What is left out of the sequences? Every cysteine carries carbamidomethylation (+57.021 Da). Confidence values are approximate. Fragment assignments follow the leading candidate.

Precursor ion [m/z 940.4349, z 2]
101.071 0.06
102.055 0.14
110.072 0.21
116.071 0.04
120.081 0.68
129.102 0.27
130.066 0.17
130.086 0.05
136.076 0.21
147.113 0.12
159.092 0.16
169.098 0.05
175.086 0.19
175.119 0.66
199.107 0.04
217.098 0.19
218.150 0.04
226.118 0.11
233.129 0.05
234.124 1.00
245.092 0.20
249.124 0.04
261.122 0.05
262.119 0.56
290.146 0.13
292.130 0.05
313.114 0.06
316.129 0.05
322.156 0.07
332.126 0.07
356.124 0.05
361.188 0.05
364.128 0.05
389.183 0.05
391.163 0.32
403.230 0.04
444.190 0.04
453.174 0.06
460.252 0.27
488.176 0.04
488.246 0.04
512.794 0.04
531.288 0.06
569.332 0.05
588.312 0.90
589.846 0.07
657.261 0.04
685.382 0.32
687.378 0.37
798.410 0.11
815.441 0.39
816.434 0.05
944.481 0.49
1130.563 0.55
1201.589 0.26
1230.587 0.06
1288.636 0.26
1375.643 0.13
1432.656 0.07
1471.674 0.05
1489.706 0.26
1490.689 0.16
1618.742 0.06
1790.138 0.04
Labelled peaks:
175.119 y1
290.146 y2
403.230 y3
460.252 y4
531.288 y5
588.312 y6
687.378 y7
815.441 y8
944.481 y9
1130.563 y10
1201.589 y11
1288.636 y12
1375.643 y13
1489.706 y15
1618.742 y16
262.119 b2
391.163 b3
798.410 y8-NH3
1471.674 y15-H2O
245.092 b2-NH3
488.176 b5-NH3
234.124 a2
316.129 internal WE
444.190 internal WEQ
101.071 Q immonium
102.055 E immonium
120.081 F immonium
159.092 W immonium
Ranked matches: {"NFEGGSSAWEQVGAGIDR": 0.99}
PTMs: none | Calculated monoisotopic mass: 1878.8497 Da | Precursor error: +3.0 ppm | Intensity explained: 72% | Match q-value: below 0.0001 | From protein: NADH-ubiquinone oxidoreductase 30.4 kDa subunit, mitochondrial (nuo-31, P23710) | Location: 246-263 | Precursor neutral mass: 1878.855 Da | Order taken from the database: N1-F2

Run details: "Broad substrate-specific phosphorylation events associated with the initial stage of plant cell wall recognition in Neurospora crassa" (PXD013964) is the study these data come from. The sample was obtained from Neurospora crassa. Sample details: strain: FGSC 2489; genotype: wild type; medium: Vogel's salts, pre-grown on 2% sucrose; treatment: D-galacturonic acid + L-rhamnose; dose: 1 mM each; time: 2 minute. For digestion, trypsin was used. The instrument in this experiment was Q Exactive.